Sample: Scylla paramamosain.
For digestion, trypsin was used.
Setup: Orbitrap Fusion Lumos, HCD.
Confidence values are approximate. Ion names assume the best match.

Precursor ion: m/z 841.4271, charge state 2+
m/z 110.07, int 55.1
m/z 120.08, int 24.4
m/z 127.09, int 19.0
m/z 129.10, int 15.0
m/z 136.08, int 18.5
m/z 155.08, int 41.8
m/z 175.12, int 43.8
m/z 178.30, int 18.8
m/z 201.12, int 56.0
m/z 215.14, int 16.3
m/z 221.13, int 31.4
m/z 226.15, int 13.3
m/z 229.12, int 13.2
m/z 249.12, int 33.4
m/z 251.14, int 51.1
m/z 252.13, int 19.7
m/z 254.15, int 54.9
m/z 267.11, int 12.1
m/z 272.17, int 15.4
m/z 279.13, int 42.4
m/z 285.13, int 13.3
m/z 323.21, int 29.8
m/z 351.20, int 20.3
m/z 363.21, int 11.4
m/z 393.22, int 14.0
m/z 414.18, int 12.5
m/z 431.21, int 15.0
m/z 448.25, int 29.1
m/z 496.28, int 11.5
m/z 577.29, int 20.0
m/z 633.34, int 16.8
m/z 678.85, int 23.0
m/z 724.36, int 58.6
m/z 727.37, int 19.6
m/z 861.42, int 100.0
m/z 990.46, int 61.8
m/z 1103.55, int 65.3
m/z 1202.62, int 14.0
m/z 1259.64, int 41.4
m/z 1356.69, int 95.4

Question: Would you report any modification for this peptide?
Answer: None to report.

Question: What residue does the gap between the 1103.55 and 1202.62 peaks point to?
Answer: The peaks are 99.07 apart, matching valine (V) with residue mass 99.07.

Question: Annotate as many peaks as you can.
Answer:
y1	175.12
y4	448.25
y5	577.29
y6	724.36
y7	861.42
y7++	431.21
y8	990.46
y9	1103.55
y10	1202.62
y11	1259.64
y12	1356.69
y12++	678.85
y13++	727.37
b2	229.12
a2	201.12
int. PG-CO	127.09
int. PG	155.08
int. PPG	252.13
int. PGV	254.15
int. EH	267.11
int. HF	285.13
int. PPGV	351.20
int. EHF	414.18
int. PGVLE	496.28
int. PGVLEH	633.34
H immonium	110.07
F immonium	120.08

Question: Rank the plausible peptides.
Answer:
1. DLPPGVLEHFETATR [secure, 99%]

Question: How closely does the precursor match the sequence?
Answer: Since the calculated m/z is 841.4308, the error works out to -4.4 ppm.